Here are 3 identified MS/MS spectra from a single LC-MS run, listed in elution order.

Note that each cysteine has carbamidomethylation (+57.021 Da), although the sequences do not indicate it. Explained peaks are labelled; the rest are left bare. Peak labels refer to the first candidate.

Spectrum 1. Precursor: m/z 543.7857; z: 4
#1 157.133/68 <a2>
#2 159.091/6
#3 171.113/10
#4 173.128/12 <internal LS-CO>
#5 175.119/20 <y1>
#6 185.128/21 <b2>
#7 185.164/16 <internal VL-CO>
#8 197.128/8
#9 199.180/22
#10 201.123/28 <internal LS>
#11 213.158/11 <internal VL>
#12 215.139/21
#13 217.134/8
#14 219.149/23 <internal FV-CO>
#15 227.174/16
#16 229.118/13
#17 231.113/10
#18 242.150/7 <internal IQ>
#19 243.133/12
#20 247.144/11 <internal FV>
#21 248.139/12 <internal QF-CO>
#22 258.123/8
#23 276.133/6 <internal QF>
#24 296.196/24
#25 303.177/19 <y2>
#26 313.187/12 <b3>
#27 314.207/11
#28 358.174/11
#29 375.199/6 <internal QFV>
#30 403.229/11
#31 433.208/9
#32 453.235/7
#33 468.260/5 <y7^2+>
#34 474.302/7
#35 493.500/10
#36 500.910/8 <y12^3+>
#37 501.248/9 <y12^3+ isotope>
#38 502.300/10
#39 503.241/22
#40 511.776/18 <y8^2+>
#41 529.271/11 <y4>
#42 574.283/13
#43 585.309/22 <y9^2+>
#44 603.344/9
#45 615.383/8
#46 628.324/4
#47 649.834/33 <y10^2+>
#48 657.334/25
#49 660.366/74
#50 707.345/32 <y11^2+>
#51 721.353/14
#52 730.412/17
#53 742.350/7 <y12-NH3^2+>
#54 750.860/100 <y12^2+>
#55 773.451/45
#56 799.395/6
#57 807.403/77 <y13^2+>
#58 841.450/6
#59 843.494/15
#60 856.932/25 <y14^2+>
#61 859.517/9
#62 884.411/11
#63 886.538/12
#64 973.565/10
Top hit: AIQFVLSDEFSHLRPEQR (0.99)
Order not shown by the fragments: A1-I2, H12-R14, P15-E16

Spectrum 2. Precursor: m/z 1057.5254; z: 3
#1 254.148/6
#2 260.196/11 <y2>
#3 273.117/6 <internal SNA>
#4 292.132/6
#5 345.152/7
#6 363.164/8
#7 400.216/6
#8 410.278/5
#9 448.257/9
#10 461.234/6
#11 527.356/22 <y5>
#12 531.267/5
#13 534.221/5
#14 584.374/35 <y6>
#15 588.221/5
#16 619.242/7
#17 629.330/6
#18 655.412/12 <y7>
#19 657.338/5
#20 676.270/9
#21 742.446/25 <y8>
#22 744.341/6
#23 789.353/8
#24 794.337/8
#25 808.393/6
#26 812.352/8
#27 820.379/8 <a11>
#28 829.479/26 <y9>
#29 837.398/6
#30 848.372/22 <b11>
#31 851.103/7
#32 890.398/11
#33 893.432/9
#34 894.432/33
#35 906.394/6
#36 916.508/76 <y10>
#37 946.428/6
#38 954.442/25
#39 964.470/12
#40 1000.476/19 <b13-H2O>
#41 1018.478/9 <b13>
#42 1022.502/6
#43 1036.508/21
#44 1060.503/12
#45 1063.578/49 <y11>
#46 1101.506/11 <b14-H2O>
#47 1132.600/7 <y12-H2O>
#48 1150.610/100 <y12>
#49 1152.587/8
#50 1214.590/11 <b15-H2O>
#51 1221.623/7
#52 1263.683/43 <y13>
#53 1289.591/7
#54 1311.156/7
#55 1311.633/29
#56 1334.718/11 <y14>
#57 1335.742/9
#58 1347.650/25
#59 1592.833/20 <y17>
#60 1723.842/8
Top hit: STGGSSSGGGIGLTLGGTMGSNALSFSSSAGPGLLK (0.90)
Order not shown by the fragments: S1-I11, G12-L13, T14-M19, G20-N22, P32-L34, L35-K36

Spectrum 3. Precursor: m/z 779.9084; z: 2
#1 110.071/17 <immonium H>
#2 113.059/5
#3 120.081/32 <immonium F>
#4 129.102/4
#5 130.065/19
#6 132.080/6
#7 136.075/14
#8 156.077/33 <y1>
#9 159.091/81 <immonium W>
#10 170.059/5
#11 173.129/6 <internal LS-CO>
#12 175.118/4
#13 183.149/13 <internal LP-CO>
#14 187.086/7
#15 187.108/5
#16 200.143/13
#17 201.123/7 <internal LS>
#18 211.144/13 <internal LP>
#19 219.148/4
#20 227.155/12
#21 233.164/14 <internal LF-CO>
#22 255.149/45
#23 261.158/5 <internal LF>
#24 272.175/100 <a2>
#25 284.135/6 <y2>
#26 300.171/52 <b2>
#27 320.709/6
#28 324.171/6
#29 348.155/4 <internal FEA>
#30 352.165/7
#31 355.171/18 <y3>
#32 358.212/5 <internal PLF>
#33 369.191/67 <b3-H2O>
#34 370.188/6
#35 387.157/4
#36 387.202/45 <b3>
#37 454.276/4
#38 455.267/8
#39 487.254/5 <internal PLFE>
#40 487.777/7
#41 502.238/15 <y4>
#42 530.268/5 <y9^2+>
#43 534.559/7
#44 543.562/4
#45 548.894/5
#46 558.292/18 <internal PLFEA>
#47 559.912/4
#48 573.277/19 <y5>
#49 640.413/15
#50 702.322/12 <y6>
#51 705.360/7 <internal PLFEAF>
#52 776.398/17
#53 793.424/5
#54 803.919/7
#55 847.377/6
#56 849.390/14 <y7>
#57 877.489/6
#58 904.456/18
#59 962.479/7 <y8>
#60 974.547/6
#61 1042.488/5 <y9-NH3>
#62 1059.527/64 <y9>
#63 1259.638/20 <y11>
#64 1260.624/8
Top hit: WLSLPLFEAFAQH (0.99)
Order not shown by the fragments: W1-L2

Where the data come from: The origin of the sample is Homo sapiens. Fragmentation by HCD.